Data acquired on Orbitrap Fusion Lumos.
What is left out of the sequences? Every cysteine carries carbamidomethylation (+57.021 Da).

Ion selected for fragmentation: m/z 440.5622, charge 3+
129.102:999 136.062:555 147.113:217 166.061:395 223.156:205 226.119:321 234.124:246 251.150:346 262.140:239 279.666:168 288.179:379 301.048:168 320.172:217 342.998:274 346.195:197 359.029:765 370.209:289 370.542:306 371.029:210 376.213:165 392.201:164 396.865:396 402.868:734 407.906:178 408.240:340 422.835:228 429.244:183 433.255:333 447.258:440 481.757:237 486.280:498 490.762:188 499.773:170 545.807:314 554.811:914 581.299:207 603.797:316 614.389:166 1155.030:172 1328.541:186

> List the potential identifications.
IHS(ph)LVDKGKDK
Est. probability: 0.99

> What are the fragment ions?
ion	m/z
y1 +K	147.113
y2 +D	262.140
y4 +GK	447.258
y5 2+ +K	288.179
y10 2+	603.797
y10 3+	402.868
b2 +IH	251.150
y1-H2O	129.102
y4-H2O	429.244
y5-NH3 2+	279.666
y9-H3PO4 2+	486.280
y10-H3PO4 2+	554.811
b3-H3PO4	320.172
b4-H3PO4	433.255
a2	223.156
prec-H3PO4 3+	407.906